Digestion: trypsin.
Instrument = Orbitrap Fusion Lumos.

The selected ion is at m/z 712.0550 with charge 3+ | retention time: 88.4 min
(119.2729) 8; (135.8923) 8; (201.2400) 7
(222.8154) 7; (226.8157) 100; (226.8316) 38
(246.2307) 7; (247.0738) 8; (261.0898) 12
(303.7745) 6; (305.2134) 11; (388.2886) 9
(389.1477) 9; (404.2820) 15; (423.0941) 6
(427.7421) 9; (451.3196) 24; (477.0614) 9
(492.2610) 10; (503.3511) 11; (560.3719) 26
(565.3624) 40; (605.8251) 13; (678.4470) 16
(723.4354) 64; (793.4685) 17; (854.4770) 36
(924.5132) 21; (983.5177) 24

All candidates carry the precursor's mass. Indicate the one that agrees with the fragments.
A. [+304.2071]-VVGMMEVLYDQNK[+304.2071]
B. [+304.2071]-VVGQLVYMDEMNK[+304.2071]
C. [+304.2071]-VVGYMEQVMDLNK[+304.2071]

C fits best. b and y ions that find a matching peak: 5 for A, 5 for B and 11 for C.

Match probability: 99%
Peak annotations:
247.0738	internal-MD
261.0898	internal-ME
305.2134	intact tag
389.1477	internal-MEQ
404.2820	b1
451.3196	y1
503.3511	b2
560.3719	b3
565.3624	y2
678.4470	y3
723.4354	b4
793.4685	y4
854.4770	b5
924.5132	y5
983.5177	b6